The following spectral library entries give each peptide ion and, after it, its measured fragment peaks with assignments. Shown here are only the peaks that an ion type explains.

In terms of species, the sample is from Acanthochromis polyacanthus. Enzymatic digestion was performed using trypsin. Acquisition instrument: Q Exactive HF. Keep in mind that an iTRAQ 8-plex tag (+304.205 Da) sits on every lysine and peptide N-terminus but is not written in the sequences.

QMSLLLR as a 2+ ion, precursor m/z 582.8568
(112.087 43) [imm(R-17)]
(158.092 157) [y1-17]
(175.119 999) [y1]
(271.176 84) [y2-17]
(288.201 117) [y2]
(305.209 187) [whole tag]
(384.257 46) [y3-17]
(401.286 57) [y3]
(433.269 268) [b1]
(564.307 58) [b2]
(601.402 130) [y5]
(633.330 64) [b3-18]
(651.339 180) [b3]
(732.445 215) [y6]
(764.421 172) [b4]
(877.506 144) [b5]
Reliability: very high

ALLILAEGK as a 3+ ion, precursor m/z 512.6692
(102.055 159) [imm(E)]
(305.210 259) [whole tag]
(376.244 253) [b1]
(451.316 670) [y1]
(453.342 258) [int(LLIL)]
(461.334 76) [a2]
(489.331 549) [b2]
(508.338 461) [y2]
(574.421 75) [a3]
(602.415 999) [b3]
(619.367 68) [y3-18]
(637.379 169) [y3]
(708.416 215) [y4]
(715.500 541) [b4]
(821.492 36) [y5]
(828.584 86) [b5]
Reliability: very high

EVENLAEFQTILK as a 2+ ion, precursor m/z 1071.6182
(276.133 71) [int(FQ)]
(305.210 191) [whole tag]
(359.171 89) [int(FQT-18)]
(377.181 34) [int(FQT)]
(406.256 90) [a1]
(434.252 999) [b1]
(451.315 837) [y1]
(505.324 140) [a2]
(533.321 342) [b2]
(564.399 374) [y2]
(634.367 41) [a3]
(662.363 324) [b3]
(677.486 128) [y3]
(776.405 413) [b4]
(778.535 120) [y4]
(861.494 108) [a5]
(889.486 364) [b5]
(906.586 58) [y5]
(960.528 302) [b6]
(1053.658 97) [y6]
(1063.092 39) [precursor-17^2+]
(1089.570 400) [b7]
(1182.702 46) [y7]
(1236.640 149) [b8]
(1253.728 105) [y8]
(1364.693 90) [b9]
(1366.811 43) [y9]
(1447.731 86) [b10-18]
(1465.747 53) [b10]
(1560.811 48) [b11-18]
(1578.813 39) [b11]
(1691.925 46) [b12]
(1708.957 43) [y12]
Reliability: very high

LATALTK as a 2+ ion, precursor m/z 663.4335
(305.210 440) [whole tag]
(390.299 201) [a1]
(418.295 999) [b1]
(451.316 469) [y1]
(461.332 31) [a2]
(489.332 353) [b2]
(552.365 232) [y2]
(572.370 101) [b3-18]
(590.376 175) [b3]
(643.408 49) [b4-18]
(661.418 266) [b4]
(665.448 118) [y3]
(736.481 118) [y4]
(774.503 218) [b5]
(837.532 179) [y5]
(857.534 49) [b6-18]
(875.541 46) [b6]
(908.565 262) [y6]
Reliability: very high

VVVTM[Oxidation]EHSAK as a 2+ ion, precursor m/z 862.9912
(110.071 84) [imm(H)]
(305.210 680) [whole tag]
(376.285 164) [a1]
(404.278 999) [b1]
(451.316 287) [y1]
(503.348 464) [b2]
(522.352 148) [y2]
(602.416 234) [b3]
(609.385 171) [y3]
(703.459 77) [b4]
(746.442 163) [y4]
(830.988 99) [precursor-64^2+]
(915.542 77) [b6-64]
(958.516 77) [y6-64]
(1123.559 82) [y7]
(1158.629 85) [y8-64]
(1222.634 76) [y8]
(1257.708 189) [y9-64]
(1321.693 73) [y9]
(1322.697 73) [y9 iso1]
Reliability: very high